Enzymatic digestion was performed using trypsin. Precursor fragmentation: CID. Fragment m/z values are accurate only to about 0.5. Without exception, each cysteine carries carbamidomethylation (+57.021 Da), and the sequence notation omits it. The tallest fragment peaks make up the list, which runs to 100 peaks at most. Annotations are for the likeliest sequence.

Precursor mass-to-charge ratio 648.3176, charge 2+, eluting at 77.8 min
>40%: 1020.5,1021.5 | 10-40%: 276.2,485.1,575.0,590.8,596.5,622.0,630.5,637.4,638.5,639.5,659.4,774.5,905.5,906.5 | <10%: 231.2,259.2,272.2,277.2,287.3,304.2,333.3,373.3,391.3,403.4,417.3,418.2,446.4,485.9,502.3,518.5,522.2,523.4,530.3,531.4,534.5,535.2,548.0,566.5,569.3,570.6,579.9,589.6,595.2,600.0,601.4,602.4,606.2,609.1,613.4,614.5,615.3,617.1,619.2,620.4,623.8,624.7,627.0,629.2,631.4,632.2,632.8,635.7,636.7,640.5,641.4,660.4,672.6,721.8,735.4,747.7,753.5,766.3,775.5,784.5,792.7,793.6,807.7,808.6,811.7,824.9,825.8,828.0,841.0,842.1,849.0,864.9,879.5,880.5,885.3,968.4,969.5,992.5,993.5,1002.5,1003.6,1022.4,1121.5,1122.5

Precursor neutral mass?
The value is 1294.621 Da, the product of (m/z − 1.00728) and 2.

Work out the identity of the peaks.
y2 +ER at 304.2 | y3 +I at 417.3 | y4 +L at 530.3 | y5 +E at 659.4 | y6 +D at 774.5 | y7 +M at 905.5 | y8 +D at 1020.5 | y9++ +K at 575.0 | b2 +FK at 276.2 | b3 +D at 391.3 | b4 +M at 522.2 | b5 +D at 637.4 | b6 +E at 766.3 | b7 +L at 879.5 | b8 +I at 992.5 | y5-H2O at 641.4 | y8-H2O at 1002.5 | b3-H2O at 373.3 | p-H2O++ at 639.5 | y3 13C at 418.2 | b4 13C at 523.4 | y4 13C at 531.4 | b5 13C at 638.5 | y5 13C at 660.4 | y6 13C at 775.5 | b7 13C at 880.5 | y7 13C at 906.5 | b8 13C at 993.5 | y8 13C at 1021.5

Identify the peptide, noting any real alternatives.
FKDMDELIER, almost certain

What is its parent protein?
aldehyde dehydrogenase (NAD(+)) (CGI_10012671, K1QNT7), residues 429 to 438; the same sequence is also encoded elsewhere (other genes: 2).

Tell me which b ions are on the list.
b2, b3, b4, b5, b6, b7 and b8.